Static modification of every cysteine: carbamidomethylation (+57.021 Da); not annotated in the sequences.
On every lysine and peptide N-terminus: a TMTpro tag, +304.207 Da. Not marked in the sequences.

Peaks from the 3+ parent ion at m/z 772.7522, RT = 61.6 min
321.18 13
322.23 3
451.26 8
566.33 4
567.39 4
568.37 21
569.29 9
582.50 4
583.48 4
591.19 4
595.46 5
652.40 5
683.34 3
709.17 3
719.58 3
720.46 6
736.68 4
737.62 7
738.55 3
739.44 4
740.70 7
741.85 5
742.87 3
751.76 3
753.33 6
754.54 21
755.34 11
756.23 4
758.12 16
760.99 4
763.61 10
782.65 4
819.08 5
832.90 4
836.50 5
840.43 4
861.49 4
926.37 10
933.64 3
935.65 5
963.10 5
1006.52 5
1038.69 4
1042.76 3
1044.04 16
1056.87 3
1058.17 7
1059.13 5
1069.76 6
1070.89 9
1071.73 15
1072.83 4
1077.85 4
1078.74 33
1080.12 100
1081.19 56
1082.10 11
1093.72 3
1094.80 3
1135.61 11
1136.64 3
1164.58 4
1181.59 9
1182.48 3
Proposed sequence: SSSNRPFTPPTSTGGSK
How sure: 99%
PTMs: only the fixed ones; Monoisotopic mass: 2315.2367 Da; Mass error: -0.8 ppm; Explained intensity: 16%; Backbone bonds with an ion: 9 of 16; From protein: Mediator of RNA polymerase II transcription subunit 1 (MED1, Q15648); Neutral mass: 2315.235 Da; Peptide ends: one end was not made by the enzyme
Labelled peaks: y(3) at 595.46, y(5) at 753.33, y(6) at 840.43, y(9) at 1135.61, y(9)^2+ at 568.37, y(13)^2+ at 819.08, y(16)^2+ at 963.10, b(3) at 566.33, b(5) at 836.50, b(8) at 1181.59, b(13)^2+ at 832.90, b(14)^2+ at 861.49, b(8)-NH3 at 1164.58, y(9) M+1 at 1136.64, b(8) M+1 at 1182.48

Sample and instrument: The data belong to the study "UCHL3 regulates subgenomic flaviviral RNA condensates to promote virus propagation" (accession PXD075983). This one is from Homo sapiens. The study asks which host proteins associate with Zika virus subgenomic flaviviral RNA (sfRNA) during infection. HEK293 cells expressing a BoxB-tagged sfRNA or a control RNA motif together with the BASU biotin ligase were infected with Zika virus or mock-infected, and biotinylated proteins were captured on streptavidin and quantified by isobaric-labelled LC-MS/MS. Sample conditions: strain: HEK293; material: streptavidin pulldown of cell lysate; extract: biotinylated proteins (BASU proximity labelling, streptavidin enrichment); mixed conditions: ZIKV sfRNA-BoxB or control RNA motif, Zika virus or mock infection. The proteins were cleaved with trypsin. Mass spectrometer: Q Exactive HF. Fragmentation method: CID. MS2 resolution: low (0.5 m/z tolerance).